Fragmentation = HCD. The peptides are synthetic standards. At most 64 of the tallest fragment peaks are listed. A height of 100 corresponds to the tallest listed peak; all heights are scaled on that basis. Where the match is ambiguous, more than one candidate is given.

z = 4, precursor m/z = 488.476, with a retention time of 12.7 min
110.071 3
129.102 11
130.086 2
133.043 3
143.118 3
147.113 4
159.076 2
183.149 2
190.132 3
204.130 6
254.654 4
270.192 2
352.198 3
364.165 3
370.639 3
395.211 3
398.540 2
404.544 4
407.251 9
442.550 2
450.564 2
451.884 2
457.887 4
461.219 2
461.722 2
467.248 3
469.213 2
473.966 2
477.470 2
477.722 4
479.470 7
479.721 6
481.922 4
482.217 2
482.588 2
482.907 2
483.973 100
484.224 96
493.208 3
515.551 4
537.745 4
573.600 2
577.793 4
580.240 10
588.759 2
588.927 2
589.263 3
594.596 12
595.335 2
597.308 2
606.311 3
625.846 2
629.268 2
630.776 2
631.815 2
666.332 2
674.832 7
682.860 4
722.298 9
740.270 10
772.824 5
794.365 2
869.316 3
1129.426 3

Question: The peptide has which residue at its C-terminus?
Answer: K, that is, lysine.

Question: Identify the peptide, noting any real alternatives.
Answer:
#1 RIHTGEKPYEC[Carbamidomethyl]SEC[Carbamidomethyl]GK (confidence 0.99)

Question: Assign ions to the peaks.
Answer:
110.071	imm. H
129.102	y1-H2O
130.086	y1-NH3
133.043	imm. C(cam)
147.113	y1
159.076	internal-TG
204.130	b3²⁺
254.654	b4²⁺
270.192	b2
352.198	internal-IHT
364.165	y3
370.639	y6²⁺
404.544	b10³⁺
407.251	b3
457.887	b11³⁺
483.973	precursor-H2O⁴⁺
484.224	precursor-NH3⁴⁺
493.208	y4
515.551	y13³⁺
580.240	y5
597.308	b10-H2O²⁺
606.311	b10²⁺
629.268	y10²⁺
722.298	y12²⁺
740.270	y6
772.824	y13²⁺
794.365	b13²⁺
869.316	y7
1129.426	y9

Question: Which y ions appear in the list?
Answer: y1, y3, y4, y5, y6, y7, y9, y10, y12 and y13.

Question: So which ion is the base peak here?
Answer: Peak m/z 483.973 -> precursor-H2O⁴⁺: the whole peptide after loss of water.

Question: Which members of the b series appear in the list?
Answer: b2, b3, b4, b10, b11 and b13.